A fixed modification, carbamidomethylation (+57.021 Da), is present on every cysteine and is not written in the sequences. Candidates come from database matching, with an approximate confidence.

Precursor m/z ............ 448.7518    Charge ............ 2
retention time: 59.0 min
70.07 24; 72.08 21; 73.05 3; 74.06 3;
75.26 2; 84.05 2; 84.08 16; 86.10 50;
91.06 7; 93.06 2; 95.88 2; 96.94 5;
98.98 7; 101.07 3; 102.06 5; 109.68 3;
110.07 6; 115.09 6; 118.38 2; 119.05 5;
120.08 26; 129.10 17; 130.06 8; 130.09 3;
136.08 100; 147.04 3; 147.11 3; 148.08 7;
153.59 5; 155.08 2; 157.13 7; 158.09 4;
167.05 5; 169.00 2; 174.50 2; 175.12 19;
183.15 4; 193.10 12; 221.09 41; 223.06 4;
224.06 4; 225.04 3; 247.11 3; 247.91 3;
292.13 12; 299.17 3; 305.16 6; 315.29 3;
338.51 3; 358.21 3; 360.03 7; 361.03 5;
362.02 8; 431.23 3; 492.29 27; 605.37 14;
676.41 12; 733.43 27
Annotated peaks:
m/z 175.12: y1
m/z 492.29: y4
m/z 605.37: y5
m/z 676.41: y6
m/z 733.43: y7
m/z 221.09: b2
m/z 292.13: b3
m/z 158.09: y1-NH3
m/z 305.16: y2-NH3
m/z 193.10: a2
m/z 299.17: internal-GALG
m/z 86.10: imm. L/I
m/z 120.08: imm. F
m/z 136.08: imm. Y
First choice: YGALGLFR
How sure: 99%
Chemical formula: C43H65N11O10; Calculated monoisotopic mass: 895.4916 Da; Mass error: -2.8 ppm; Explained intensity: 59%; Backbone bonds with an ion: 5 of 7; From protein: Manganese transport system, ATPase component (mntB, A0A0K2G809); Residues: 110-117; Taxon: Nitrospira moscoviensis; Neutral mass: 895.489 Da; Order not shown by the fragments: G5-F7

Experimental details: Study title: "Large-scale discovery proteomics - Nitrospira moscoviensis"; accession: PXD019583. Taxonomy: Nitrospira moscoviensis. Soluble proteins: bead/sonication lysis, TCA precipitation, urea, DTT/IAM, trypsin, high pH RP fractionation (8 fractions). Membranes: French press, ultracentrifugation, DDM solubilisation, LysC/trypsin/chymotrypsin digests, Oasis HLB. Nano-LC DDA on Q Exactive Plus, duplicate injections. Experimental condition: run type: fraction series; strain: M-1; genome: NZ_CP011801.1; material: cells; medium: NOB mineral salts medium with nitrite; setting: membrane bioreactor, steady state; extract: soluble protein fraction, high pH reversed-phase fractionated; fraction: high pH fraction 6. Proteins were digested with trypsin.